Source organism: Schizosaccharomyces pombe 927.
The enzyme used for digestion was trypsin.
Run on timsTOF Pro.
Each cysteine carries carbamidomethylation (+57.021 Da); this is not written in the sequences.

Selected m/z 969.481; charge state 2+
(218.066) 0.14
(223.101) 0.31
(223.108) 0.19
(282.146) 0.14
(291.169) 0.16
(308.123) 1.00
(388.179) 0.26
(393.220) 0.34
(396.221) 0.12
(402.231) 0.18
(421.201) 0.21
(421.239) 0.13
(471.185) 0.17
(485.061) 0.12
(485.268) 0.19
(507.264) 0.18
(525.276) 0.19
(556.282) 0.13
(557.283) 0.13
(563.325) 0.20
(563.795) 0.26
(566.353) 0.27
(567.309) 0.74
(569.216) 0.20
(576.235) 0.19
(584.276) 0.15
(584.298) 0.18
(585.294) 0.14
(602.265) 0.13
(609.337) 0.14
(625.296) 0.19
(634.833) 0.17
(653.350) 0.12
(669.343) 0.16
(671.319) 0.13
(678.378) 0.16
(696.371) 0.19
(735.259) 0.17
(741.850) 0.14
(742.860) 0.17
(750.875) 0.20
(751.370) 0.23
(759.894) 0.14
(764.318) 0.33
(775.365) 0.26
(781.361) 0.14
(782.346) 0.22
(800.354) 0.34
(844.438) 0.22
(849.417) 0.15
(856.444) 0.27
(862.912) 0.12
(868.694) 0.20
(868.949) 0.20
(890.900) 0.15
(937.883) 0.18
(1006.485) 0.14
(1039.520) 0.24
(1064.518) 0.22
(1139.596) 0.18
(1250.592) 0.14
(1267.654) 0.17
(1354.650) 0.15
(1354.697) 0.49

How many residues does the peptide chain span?
A total of 17 residues.

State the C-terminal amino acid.
Lysine, symbol K.

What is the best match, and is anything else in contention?
SYGLYSQTETLQYLGSK
Match confidence: 99%
Lower-ranked matches: none found

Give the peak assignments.
308.123 (b(3)) | 567.309 (y(5)) | 1354.697 (y(12)) | 751.370 (y(13)-NH3++ M+1) | 844.438 (y(15)++) | 782.346 (b(7)-NH3) | 421.201 (b(4)) | 750.875 (y(13)-NH3++) | 223.108 (a(2)) | 1139.596 (y(10)) | 1267.654 (y(11)) | 291.169 (y(3)) | 669.343 (y(12)-NH3++) | 584.276 (b(5)) | 781.361 (b(7)-H2O)

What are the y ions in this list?
y3, y5, y10, y11, y12 and y15.

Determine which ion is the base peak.
That peak, m/z 308.123, is b(3): the first 3 residues (SYG), charge 1+.